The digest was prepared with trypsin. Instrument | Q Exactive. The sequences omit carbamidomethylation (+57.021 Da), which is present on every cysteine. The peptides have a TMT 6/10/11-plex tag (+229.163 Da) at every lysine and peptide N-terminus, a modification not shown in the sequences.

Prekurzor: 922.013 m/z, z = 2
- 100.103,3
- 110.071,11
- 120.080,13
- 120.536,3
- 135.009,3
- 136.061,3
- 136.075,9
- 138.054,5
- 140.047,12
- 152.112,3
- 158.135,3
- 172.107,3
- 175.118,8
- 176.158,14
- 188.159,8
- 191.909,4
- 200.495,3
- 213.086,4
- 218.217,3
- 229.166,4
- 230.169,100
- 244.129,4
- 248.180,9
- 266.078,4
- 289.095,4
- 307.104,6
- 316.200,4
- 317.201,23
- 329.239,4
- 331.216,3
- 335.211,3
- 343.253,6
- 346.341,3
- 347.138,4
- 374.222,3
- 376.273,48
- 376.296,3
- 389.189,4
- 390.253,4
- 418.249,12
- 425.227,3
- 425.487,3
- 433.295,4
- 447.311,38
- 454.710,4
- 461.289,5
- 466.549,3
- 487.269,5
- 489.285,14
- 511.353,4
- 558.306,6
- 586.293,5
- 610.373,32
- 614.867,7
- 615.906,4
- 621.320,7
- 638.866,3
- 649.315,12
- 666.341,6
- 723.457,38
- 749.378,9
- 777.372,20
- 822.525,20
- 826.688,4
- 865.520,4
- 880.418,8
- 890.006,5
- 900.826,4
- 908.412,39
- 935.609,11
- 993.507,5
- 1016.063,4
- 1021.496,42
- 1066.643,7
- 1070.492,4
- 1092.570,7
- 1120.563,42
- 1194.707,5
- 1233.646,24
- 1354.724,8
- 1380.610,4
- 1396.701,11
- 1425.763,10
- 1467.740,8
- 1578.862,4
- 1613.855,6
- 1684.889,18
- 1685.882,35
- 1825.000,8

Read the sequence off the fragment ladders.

Precursor m/z 922.013 at 2+ works out to 1842.011 Da neutral mass.

The y ions, taken from the C-terminus, build up from water plus a proton (19.018):
y1 376.273: +357.255 = K(+229.16)
y2 447.311: +71.038 = A
y3 610.373: +163.062 = Y
y4 723.457: +113.084 = L/I
y5 822.525: +99.068 = V
y6 935.609: +113.084 = L/I
y7 1066.643: +131.034 = M
y8 1194.707: +128.064 = Q
y9 1354.724: +160.017 = C(+57.02)
y10 1425.763: +71.039 = A
Gap between the last y ion and the whole peptide (MH+): 417.26 = a gap that could be S + T, after taking off the terminal +229.16

b ions: N-terminus first, starting mass one proton (1.007):
b1 317.201: +316.194 = S with the terminal +229.16
b2 418.249: +101.048 = T
b3 489.285: +71.036 = A
b4 649.315: +160.030 = C(+57.02)
b5 777.372: +128.057 = Q
b6 908.412: +131.040 = M
b7 1021.496: +113.084 = L/I
b8 1120.563: +99.067 = V
b9 1233.646: +113.083 = L/I
b10 1396.701: +163.055 = Y
b11 1467.740: +71.039 = A
MH+ minus water minus the last b ion: 357.27 = K(+229.16)

The spectrum is assigned to STACQMLVLYAK, calculated mass 1842.015 Da. The masses do not tell L from I, so that choice is not read from the ladders.

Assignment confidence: confident
Interpreted peaks: whole tag (230.169) | y1 (376.273) | b8 (1120.563) | b7 (1021.496) | b6 (908.412) | y4 (723.457) | y2 (447.311) | y3 (610.373) | b9 (1233.646) | b1 (317.201) | b5 (777.372) | y5 (822.525) | b3 (489.285) | b2 (418.249) | b4 (649.315) | y6 (935.609) | b10 (1396.701) | y10 (1425.763) | immonium Y (136.075) | a5 (749.378) | a6 (880.418) | y9 (1354.724) | b11 (1467.740) | y7 (1066.643) | a4 (621.320) | a8 (1092.570) | y8 (1194.707) | a7 (993.507) | a3 (461.289) | a2 (390.253) | CQ internal (289.095)